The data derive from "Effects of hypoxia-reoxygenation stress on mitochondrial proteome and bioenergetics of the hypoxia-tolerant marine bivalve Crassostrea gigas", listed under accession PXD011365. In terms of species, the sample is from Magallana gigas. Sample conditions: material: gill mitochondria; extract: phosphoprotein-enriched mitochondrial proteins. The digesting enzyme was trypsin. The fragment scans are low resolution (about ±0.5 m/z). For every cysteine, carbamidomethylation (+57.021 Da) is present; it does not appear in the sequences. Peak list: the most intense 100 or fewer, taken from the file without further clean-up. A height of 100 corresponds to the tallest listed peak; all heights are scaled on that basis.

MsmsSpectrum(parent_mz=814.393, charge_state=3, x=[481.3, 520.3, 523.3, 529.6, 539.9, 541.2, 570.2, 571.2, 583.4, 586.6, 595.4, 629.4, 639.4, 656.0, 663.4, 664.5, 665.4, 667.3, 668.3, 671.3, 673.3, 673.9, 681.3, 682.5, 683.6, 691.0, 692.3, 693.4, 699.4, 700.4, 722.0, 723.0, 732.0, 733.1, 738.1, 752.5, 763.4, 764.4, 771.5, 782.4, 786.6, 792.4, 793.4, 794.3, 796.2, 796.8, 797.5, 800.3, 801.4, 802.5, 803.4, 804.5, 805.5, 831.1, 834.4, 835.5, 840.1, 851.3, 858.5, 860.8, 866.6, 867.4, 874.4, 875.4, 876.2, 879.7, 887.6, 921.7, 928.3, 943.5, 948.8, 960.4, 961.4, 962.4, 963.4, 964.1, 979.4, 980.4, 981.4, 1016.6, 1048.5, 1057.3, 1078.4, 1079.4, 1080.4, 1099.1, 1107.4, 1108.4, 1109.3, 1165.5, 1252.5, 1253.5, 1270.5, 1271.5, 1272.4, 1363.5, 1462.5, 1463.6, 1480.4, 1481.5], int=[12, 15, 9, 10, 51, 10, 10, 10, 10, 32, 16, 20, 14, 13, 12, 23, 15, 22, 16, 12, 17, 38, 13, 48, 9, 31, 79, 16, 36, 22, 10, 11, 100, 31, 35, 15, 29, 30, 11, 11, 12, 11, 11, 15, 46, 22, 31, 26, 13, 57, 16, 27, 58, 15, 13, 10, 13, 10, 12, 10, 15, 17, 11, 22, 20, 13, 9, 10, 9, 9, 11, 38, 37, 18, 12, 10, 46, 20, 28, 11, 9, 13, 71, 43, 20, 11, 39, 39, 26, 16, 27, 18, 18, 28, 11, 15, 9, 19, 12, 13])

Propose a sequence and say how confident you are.
SHLTGPGNSQPISSPFAAPDMMAK, probability 99%

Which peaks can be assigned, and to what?
y6 692.3 | y7 763.4 | y8 834.4 | y9 981.4 | y10 1078.4 | y10++ 539.9 | y11 1165.5 | y11++ 583.4 | y12 1252.5 | y14++ 732.0 | y15++ 796.2 | b8 764.4 | b9 851.3 | b10 979.4 | b12++ 595.4 | b14 1363.5 | b14++ 682.5 | b16++ 804.5 | b17++ 840.1 | b18++ 875.4 | a11 1048.5 | y6 iso1 693.4 | b10 iso1 980.4 | y10 iso1 1079.4 | y12 iso1 1253.5

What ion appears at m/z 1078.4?
At m/z 1078.4: y10, corresponding to the last 10 residues (PFAAPDMMAK), charge 1+.

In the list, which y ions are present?
y6, y7, y8, y9, y10, y11, y12, y14 and y15.